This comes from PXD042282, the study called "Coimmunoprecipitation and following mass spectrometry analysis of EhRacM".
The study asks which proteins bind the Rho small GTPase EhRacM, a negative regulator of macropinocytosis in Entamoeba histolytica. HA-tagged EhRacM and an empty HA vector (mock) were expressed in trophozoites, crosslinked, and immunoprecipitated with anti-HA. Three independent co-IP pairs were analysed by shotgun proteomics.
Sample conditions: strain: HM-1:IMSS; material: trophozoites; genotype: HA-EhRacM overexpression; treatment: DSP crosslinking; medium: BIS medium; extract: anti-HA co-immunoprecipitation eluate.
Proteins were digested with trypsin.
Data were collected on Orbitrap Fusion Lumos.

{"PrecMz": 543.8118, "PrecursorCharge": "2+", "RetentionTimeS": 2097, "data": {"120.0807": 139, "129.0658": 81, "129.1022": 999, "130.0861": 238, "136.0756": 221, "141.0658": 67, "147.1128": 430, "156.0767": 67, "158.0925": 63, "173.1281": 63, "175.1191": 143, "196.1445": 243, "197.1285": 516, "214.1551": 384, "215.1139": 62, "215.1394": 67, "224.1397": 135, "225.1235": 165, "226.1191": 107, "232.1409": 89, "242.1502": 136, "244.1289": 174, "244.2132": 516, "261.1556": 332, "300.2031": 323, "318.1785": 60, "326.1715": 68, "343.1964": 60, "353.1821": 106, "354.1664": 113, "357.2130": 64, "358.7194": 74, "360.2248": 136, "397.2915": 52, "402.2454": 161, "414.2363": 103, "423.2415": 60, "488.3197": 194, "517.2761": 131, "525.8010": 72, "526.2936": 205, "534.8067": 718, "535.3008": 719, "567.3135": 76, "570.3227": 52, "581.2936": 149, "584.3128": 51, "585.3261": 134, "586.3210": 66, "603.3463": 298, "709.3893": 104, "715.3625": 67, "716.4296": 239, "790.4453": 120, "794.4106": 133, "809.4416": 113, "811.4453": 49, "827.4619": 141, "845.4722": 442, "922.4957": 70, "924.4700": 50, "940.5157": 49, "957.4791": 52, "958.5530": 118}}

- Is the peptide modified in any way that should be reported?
  No, none.

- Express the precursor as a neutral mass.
  From (m/z − 1.00728) × 2 we get 1085.609 Da.

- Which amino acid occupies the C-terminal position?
  The residue is lysine (K).

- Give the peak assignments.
  129.10: y1-H2O, 130.09: y1-NH3, 147.11: y1, 214.16: a2, 224.14: b2-H2O, 225.12: b2-NH3, 242.15: b2, 244.13: y2-NH3, 261.16: y2, 343.20: a3, 353.18: b3-H2O, 354.17: b3-NH3, 357.21: LDK internal, 358.72: y6²⁺, 360.22: y3, 414.24: y7-H2O²⁺, 423.24: y7²⁺, 488.32: y4, 534.81: precursor-H2O²⁺, 535.30: precursor-NH3²⁺, 581.29: b5-H2O, 586.32: y5-NH3, 603.35: y5, 709.39: b6-H2O, 716.43: y6, 809.44: b7-NH3, 827.46: y7-H2O, 845.47: y7, 922.50: b8-H2O, 940.52: b8, 958.55: y8

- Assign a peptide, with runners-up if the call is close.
    QLELDKVNK (confident)